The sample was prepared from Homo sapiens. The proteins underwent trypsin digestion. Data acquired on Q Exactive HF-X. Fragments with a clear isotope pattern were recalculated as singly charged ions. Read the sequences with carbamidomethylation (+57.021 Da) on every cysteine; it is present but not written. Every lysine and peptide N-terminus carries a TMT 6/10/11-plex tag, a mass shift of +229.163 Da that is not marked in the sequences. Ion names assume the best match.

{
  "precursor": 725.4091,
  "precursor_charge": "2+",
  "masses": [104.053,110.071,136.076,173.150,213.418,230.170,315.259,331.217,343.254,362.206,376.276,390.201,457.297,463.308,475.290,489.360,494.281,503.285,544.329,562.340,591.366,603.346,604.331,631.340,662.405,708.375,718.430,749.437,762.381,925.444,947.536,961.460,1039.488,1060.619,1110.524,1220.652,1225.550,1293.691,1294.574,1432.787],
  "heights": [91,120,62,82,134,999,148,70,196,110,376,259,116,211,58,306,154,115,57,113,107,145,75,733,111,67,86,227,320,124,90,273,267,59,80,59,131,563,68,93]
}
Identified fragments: 376.276 = y1 +K, 489.360 = y2 +L, 718.430 = y4 +ND, 947.536 = y6 +TQ, 1060.619 = y7 +L, 390.201 = b1 +C, 503.285 = b2 +L, 604.331 = b3 +T, 961.460 = b6 +QND, 362.206 = a1, 475.290 = a2, 230.170 = cleaved tag
Peptide call: CLTQNDLK
Confidence: confident, 99%
Other contenders: none
Modified residues: only the fixed ones
Elemental formula: C56[13C]8H110N14[15N]2O19S
Calculated monoisotopic mass: 1448.8063 Da
Mass error: -1.8 ppm
Share of listed intensity explained: 38%
Cleavages seen: 6 of 7
From protein: Rho-associated protein kinase 2 (ROCK2, O75116)
Location: 804-811
Species: Homo sapiens
Neutral mass: 1448.804 Da